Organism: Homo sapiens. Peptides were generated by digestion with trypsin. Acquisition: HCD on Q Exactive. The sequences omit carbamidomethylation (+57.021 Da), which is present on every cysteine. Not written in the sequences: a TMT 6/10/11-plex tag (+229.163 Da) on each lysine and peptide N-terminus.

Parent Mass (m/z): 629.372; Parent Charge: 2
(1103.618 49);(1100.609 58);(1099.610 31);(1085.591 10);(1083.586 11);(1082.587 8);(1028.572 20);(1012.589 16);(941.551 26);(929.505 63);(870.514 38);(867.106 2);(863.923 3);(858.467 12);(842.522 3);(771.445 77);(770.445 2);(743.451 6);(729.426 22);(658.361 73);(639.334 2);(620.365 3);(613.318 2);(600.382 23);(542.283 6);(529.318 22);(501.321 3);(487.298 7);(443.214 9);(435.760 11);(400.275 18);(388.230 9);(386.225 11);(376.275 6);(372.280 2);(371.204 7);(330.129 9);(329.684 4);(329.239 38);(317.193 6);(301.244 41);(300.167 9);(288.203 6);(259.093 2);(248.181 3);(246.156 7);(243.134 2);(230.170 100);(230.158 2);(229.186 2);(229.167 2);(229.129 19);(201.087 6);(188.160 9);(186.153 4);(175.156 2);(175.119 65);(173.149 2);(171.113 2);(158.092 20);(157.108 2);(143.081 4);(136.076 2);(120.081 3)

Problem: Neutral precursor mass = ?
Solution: 1256.729 Da = 2 × (m/z − 1.00728).

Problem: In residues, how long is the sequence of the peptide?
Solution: Number of residues: 10.

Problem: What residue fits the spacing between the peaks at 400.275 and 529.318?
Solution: The observed gap, 129.043, agrees with the residue mass of glutamate (E), 129.043.

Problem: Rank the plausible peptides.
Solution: VAEELVAAAR, very high

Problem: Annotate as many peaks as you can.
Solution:
| m/z | ion |
|---|---|
| 230.170 | tag ion |
| 771.445 | b(5) |
| 658.361 | b(4) |
| 175.119 | y(1) |
| 929.505 | y(9) |
| 301.244 | a(1) |
| 329.239 | b(1) |
| 870.514 | b(6) |
| 941.551 | b(7) |
| 600.382 | y(6) |
| 729.426 | y(7) |
| 529.318 | b(3) |
| 158.092 | y(1)-NH3 |
| 229.129 | y(2)-NH3 |
| 400.275 | b(2) |
| 1012.589 | b(8) |
| 858.467 | y(8) |
| 388.230 | y(4) |
| 330.129 | int AEE |
| 300.167 | y(3)-NH3 |
| 443.214 | int AEEL |
| 487.298 | y(5) |
| 371.204 | y(4)-NH3 |
| 246.156 | y(2) |
| 743.451 | a(5) |
| 317.193 | y(3) |
| 201.087 | int AE |
| 143.081 | int AA |
| 620.365 | p-H2O^2+ |
| 501.321 | a(3) |
| 842.522 | a(6) |
| 157.108 | y(1)-H2O |
| 243.134 | int EL |
| 259.093 | int EE |
| 171.113 | int VA |
| 372.280 | a(2) |

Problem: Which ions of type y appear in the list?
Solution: y1, y2, y3, y4, y5, y6, y7, y8 and y9.